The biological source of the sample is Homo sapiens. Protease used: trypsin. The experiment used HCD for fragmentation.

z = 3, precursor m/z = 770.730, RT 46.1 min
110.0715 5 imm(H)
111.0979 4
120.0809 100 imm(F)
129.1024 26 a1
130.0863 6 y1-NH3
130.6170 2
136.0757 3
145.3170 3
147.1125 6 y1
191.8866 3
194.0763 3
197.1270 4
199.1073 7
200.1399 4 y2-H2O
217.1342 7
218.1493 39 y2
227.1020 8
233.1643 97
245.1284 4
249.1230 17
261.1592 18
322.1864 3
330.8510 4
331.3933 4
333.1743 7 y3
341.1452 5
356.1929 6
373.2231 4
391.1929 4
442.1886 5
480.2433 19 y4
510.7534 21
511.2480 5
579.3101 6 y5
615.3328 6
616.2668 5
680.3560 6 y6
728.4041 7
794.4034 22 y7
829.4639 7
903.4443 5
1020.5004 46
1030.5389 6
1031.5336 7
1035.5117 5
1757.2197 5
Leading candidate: (+43.01)-LVGDAAKSQAALNPHNTVFDAK
Confidence in the match: high, 90%
Elemental formula: C100H160N30O33; Precursor neutral mass: 2309.168 Da; Residues the ladder does not order: L1-H15